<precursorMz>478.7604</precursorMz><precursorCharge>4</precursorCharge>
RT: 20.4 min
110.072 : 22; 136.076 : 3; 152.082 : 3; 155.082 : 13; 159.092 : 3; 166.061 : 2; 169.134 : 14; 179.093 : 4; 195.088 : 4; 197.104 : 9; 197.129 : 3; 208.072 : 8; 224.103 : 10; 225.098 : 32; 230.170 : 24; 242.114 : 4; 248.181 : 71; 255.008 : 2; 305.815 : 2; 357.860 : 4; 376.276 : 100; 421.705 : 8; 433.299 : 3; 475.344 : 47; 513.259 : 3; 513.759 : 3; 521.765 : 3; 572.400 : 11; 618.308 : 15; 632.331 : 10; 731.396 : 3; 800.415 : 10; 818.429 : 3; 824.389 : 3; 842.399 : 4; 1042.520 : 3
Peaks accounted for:
110.072: imm H
155.082: internal PG
159.092: imm W
169.134: internal PV-CO
197.129: internal PV
224.103: internal SPG-H2O
230.170: whole tag
242.114: internal SPG
376.276: y1
421.705: b5²⁺
475.344: y2
521.765: b7²⁺
572.400: y3
824.389: b5-H2O
842.399: b5
1042.520: b7
Best hit: [TMT6plex]-SHWSDLSPGSGPVK[TMT6plex]
Conf.: medium, 80%
Runners-up: something unlisted (very low, 20%)

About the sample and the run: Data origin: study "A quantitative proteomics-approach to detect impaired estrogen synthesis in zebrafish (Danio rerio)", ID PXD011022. Sample source (organism): Danio rerio. Tissue homogenized in urea/thiourea/CHAPS/TEAB; TCEP reduction, iodoacetamide alkylation, overnight trypsin digestion; TMT-6plex labelling and pooling; nanoLC gradient 5–95% acetonitrile, data-dependent acquisition on Q Exactive. Sample conditions: material: liver; time: 21 days exposure. Protein cleavage by trypsin. Which instrument? Q Exactive.